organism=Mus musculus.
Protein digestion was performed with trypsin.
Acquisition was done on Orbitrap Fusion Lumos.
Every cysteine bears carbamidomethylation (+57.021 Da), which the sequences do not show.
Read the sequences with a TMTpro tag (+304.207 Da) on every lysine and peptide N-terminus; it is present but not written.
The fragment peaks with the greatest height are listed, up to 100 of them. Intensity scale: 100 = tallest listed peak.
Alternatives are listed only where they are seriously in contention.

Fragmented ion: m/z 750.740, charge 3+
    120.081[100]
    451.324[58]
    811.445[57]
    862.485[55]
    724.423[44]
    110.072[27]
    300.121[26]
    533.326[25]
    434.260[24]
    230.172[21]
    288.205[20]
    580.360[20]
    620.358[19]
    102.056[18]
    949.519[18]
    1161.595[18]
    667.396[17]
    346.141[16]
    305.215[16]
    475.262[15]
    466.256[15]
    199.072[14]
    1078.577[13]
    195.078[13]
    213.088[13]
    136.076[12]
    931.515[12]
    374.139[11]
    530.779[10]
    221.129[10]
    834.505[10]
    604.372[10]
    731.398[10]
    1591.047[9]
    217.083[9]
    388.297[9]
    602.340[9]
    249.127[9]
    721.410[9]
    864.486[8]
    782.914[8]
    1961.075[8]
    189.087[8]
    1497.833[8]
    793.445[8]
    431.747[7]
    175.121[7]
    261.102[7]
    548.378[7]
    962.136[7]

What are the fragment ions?
y1 +K 451.324
y2 +E 580.360
y3 +S 667.396
y4 +G 724.423
y5 +S 811.445
b1 +E 434.260
b2 +V 533.326
b3 +S 620.358
b5 +EL 862.485
b6 +S 949.519
b7 +E 1078.577
y5-H2O 793.445
b3-H2O 602.340
b4-H2O 731.398
b6-H2O 931.515
b8-H2O 1161.595
internal-SE-CO 189.087
internal-SE-H2O 199.072
internal-SE 217.083
immonium E 102.056
immonium F 120.081
tag ion 305.215

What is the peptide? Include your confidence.
EVSELSETFISGSEK
Match probability: 0.99